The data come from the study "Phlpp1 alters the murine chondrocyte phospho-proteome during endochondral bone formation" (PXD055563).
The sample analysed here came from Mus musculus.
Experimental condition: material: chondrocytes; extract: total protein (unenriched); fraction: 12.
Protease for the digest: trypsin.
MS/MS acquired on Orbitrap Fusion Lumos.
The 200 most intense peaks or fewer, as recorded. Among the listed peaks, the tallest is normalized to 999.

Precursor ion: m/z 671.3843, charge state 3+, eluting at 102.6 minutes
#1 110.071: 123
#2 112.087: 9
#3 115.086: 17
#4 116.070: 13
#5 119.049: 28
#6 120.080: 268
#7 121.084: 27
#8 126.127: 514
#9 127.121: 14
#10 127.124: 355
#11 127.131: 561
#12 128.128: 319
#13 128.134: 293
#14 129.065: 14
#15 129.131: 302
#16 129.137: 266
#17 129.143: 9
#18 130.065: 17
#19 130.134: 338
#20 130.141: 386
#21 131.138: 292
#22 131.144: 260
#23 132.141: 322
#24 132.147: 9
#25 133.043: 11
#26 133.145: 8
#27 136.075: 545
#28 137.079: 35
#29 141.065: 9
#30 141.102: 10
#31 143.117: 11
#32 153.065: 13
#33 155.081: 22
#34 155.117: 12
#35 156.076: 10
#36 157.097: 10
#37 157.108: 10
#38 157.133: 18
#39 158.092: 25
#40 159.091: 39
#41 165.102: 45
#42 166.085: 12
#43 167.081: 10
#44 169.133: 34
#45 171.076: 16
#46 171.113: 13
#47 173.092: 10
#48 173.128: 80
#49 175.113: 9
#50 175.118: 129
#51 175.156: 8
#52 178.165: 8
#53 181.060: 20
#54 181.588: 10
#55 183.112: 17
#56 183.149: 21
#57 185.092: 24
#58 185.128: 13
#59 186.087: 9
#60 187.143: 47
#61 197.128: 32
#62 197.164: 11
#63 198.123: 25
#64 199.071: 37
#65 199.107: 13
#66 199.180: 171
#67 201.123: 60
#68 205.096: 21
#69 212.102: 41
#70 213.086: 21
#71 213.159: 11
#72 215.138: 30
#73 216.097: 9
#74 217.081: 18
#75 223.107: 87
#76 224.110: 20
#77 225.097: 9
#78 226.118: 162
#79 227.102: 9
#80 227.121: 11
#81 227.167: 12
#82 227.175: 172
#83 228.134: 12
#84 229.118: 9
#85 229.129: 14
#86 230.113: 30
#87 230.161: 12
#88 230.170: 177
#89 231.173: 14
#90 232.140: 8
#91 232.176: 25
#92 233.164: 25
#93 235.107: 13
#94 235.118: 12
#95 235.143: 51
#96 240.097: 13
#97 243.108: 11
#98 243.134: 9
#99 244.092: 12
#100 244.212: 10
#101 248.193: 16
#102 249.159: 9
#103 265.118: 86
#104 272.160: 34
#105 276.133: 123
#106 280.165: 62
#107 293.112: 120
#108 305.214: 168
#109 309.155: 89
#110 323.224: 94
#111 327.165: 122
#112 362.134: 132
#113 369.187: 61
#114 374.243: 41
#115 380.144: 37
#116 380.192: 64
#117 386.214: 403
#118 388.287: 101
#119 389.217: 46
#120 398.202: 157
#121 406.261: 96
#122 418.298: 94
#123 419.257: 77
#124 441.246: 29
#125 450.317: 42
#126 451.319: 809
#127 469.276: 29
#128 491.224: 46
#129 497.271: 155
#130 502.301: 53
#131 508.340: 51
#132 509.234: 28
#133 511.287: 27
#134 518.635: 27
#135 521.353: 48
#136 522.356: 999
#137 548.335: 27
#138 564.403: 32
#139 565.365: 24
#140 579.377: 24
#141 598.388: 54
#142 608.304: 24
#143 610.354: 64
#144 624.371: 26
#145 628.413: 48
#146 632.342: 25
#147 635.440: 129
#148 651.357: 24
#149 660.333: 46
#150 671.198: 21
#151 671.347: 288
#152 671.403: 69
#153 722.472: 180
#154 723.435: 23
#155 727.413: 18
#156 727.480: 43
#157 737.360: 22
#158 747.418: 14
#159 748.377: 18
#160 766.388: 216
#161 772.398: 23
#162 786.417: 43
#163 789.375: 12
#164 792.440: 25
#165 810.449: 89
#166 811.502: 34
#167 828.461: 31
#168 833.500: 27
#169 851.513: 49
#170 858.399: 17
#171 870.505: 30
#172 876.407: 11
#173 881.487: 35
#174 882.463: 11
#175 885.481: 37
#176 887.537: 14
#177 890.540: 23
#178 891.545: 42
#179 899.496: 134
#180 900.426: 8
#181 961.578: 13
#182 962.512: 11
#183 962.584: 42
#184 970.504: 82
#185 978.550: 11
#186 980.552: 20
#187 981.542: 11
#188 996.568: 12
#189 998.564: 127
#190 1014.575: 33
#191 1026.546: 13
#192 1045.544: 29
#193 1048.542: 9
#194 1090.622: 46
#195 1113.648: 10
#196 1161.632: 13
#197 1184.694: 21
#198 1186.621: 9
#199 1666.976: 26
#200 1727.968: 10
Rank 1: ILFQPQTAVYESLAK(+304.21) (very strong, 99%)
Formula: C88[13C]7H151N19[15N]2O26
Calculated monoisotopic mass: 2011.1315 Da
Mass error: -0.2 ppm
Backbone bonds with an ion: 12 of 14
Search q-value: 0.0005
Taxon: Mus musculus
Observed mass: 2011.131 Da
Order not shown by the fragments: P5-Q6
What each peak is:
y1	451.319
y2	522.356
y3	635.440
y4	722.472
y5	851.513
y6	1014.575
y7	1113.648
b2	227.175
b3	374.243
b4	502.301
b6	727.413
b7	828.461
b8	899.496
b9	998.564
b10	1161.632
y5-H2O	833.500
y6-H2O	996.568
b7-H2O	810.449
b8-H2O	881.487
b8-NH3	882.463
b9-H2O	980.552
b9-NH3	981.542
a2	199.180
AV-CO internal	143.117
TA-H2O internal	155.081
LA-CO internal	157.133
AV internal	171.113
TA internal	173.092
SL-CO internal	173.128
SL-H2O internal	183.112
LA internal	185.128
QP-CO internal	198.123
ES-H2O internal	199.071
SL internal	201.123
QT-H2O internal	212.102
ES internal	217.081
QP internal	226.118
QT internal	230.113
YE-CO internal	265.118
TAV internal	272.160
FQ internal	276.133
YE internal	293.112
PQT-H2O internal	309.155
PQT internal	327.165
YES-H2O internal	362.134
YES internal	380.144
LFQ internal	389.217
PQTA internal	398.202
PQTAV internal	497.271
PQTAVY internal	660.333
immonium F	120.080
immonium Y	136.075
whole tag	305.214
reporter ion	126.127
reporter ion	127.121
reporter ion	127.124
reporter ion	127.131
reporter ion	128.128
reporter ion	128.134
reporter ion	129.131
reporter ion	129.137
reporter ion	129.143
reporter ion	130.134
reporter ion	130.141
reporter ion	131.138
reporter ion	131.144
reporter ion	132.141
reporter ion	132.147
reporter ion	133.145
immonium F 13C	121.084
immonium Y 13C	137.079
QP internal 13C	227.121